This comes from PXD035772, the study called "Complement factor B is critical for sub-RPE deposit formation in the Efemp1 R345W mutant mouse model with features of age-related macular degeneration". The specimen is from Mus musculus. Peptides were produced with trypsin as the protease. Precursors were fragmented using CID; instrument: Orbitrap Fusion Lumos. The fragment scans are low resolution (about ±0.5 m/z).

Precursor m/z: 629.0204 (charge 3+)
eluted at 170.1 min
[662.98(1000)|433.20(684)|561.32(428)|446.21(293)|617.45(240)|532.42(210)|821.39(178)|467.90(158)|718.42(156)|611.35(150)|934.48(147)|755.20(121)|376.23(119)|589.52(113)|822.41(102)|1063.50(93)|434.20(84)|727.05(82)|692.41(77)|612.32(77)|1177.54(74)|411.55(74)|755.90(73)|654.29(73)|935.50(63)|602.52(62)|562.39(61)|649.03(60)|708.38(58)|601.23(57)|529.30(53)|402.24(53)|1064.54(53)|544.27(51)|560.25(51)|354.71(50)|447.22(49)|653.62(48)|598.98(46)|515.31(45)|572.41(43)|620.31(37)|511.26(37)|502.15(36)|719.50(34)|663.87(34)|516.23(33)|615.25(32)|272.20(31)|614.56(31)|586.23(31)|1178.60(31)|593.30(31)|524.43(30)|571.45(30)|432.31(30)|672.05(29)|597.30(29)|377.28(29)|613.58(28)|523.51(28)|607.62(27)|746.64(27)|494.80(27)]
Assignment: [+229.1629]-VTVYELENFQGK[+229.1629], 99%
Mods: a TMT 6/10/11-plex tag on the N-terminus and a TMT 6/10/11-plex tag on K12
Theoretical neutral mass: 1884.0399 Da
Explained intensity: 64%
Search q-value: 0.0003
Protein: Beta-crystallin B3 (Crybb3, Q9JJU9)
Protein positions: 26-37
Precursor neutral mass: 1884.039 Da
Ion assignments: 662.98: b9++ | 433.20: y2 | 561.32: y3 | 532.42: b7++ | 821.39: b5 | 467.90: b6++ | 934.48: b6 | 755.20: b11++ | 376.23: y1 | 589.52: b8++ | 822.41: y5 | 1063.50: b7 | 434.20: y2 isotope | 727.05: b10++ | 692.41: b4 | 1177.54: b8 | 935.50: b6 isotope | 562.39: y3 isotope | 708.38: y4 | 529.30: b3 | 402.24: a2 | 544.27: y3-NH3 | 511.26: b3-H2O | 1178.60: b8 isotope | 597.30: y8++ | 377.28: y1 isotope